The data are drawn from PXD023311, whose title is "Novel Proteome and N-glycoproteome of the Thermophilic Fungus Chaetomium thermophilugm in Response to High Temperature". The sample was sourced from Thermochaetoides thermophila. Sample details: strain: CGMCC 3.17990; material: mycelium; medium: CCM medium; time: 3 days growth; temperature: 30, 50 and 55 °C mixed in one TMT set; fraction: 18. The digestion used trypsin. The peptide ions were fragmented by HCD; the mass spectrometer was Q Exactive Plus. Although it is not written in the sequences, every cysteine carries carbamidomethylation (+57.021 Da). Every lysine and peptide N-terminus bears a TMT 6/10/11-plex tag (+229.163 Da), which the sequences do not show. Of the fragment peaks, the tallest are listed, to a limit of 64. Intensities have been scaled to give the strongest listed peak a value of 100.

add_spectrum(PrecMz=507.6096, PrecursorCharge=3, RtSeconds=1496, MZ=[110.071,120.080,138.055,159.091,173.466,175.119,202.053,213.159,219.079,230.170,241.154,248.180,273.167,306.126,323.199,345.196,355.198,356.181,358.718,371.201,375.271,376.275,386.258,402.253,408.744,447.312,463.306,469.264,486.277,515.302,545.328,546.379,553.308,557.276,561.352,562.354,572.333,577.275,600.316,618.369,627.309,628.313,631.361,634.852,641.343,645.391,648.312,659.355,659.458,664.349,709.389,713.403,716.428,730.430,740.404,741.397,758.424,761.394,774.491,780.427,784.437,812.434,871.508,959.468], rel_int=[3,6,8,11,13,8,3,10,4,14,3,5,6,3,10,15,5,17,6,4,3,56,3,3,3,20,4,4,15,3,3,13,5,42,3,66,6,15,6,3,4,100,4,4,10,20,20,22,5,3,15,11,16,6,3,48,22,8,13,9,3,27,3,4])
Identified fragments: y1 +K (376.28), y2 +W (562.35), y3 +M[+15.9949] (709.39), y3++ (355.20), y4 +A (780.43), b1 +D (345.20), b3 +PD (557.28), b4 +A (628.31), b5 +L (741.40), b6 +A (812.43), b7 +M[+15.9949] (959.47), y2-NH3 (545.33), y2-NH3++ (273.17), y3-CH4SO (645.39), y3-CH4SO++ (323.20), y4-CH4SO (716.43), a4 (600.32), a5 (713.40), a6 (784.44), parent-CH4SO+++ (486.28), internal AM[+15.9949] (219.08), W immonium (159.09), whole tag (230.17)
Ranked matches: {"DPDALAM[+15.9949]WK": 0.99}
PTMs: oxidation on M7
Precursor error: -2.7 ppm
Explained intensity: 62%
Bonds covered: 7 of 8
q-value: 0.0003
Measured neutral mass: 1519.807 Da
Stretches of unproven order: P2-D3